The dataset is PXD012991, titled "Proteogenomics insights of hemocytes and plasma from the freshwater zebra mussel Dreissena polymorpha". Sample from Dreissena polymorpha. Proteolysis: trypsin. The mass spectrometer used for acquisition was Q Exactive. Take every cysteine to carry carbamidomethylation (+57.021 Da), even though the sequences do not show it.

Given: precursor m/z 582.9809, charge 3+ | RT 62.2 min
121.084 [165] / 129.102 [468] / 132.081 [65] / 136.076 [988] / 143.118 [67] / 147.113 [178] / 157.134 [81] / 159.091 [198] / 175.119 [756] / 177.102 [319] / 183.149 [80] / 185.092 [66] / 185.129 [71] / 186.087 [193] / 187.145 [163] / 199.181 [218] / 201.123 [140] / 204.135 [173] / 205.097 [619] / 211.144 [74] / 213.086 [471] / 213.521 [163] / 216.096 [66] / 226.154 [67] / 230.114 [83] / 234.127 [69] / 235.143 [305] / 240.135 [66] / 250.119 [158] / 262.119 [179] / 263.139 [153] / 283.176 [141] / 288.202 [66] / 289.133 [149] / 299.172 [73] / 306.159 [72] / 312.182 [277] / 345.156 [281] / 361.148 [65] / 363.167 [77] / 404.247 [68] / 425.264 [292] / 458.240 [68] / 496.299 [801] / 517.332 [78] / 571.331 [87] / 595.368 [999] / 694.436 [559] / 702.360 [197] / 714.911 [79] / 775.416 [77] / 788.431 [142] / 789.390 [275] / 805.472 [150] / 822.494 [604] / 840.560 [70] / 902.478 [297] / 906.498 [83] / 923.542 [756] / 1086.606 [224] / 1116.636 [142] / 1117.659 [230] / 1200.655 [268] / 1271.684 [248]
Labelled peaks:
175.12,y1+ +R
312.18,y2+ +H
425.26,y3+ +L
496.30,y4+ +A
595.37,y5+ +V
694.44,y6+ +V
822.49,y7+ +Q
923.54,y8+ +T
1086.61,y9+ +Y
1200.66,y10+ +N
1271.68,y11+ +A
205.10,b2+ +FG
262.12,b3+ +G
363.17,b4+ +T
805.47,y7-NH3+
345.16,b4-H2O+
458.24,b5-H2O+
177.10,a2+
234.13,a3+
157.13,internal IA-CO
185.13,internal IA
186.09,internal AN
216.10,internal GGT
230.11,internal TQ
299.17,internal IAN
136.08,imm. Y
Best candidate: FGGTIANYTQVVALHR - 99%
Mods: none
Chemical formula: C79H123N23O22
Theoretical neutral mass: 1745.9213 Da
Precursor error: -0.2 ppm
Intensity explained: 61%
Backbone bonds with an ion: 14 of 15
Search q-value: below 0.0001
Taxon: Dreissena polymorpha